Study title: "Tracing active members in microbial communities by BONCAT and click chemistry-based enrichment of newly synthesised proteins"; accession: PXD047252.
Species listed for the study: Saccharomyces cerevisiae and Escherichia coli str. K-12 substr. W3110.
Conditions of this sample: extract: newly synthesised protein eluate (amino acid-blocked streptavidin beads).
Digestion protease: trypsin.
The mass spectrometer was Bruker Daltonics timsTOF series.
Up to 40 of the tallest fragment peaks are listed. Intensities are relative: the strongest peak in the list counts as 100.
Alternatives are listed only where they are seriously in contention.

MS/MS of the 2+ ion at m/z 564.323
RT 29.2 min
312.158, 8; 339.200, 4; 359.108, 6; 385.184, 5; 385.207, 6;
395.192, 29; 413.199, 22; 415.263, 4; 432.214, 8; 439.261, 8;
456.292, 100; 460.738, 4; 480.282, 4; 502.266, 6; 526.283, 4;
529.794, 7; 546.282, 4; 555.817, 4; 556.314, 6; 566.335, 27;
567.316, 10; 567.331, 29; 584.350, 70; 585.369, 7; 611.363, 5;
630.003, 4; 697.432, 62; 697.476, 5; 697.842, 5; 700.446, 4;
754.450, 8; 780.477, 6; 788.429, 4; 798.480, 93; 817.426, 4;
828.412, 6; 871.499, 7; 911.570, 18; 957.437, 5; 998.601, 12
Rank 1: ESLTLQPIAR (confidence 99%)
Mods: none | Elemental formula: C49H86N14O16 | Monoisotopic mass: 1126.6346 Da | Matched intensity: 71% | Cleavages seen: 6 of 9 | Protein match: 3-phosphoshikimate 1-carboxyvinyltransferase (aroA, P0A6D4) | Protein positions: 2-11 | Precursor neutral mass: 1126.631 Da | Order not fixed by the main ion series: P7-R10
Matched peaks:
mz,ion
456.292,y4+
584.350,y5+
697.432,y6+
798.480,y7+
911.570,y8+
998.601,y9+
439.261,y4-NH3+
567.331,y5-NH3+
780.477,y7-H2O+
312.158,b3-H2O+
413.199,b4-H2O+
526.283,b5-H2O+
555.817,parent-NH3++
339.200,int LQP
556.314,parent-NH3++ M+1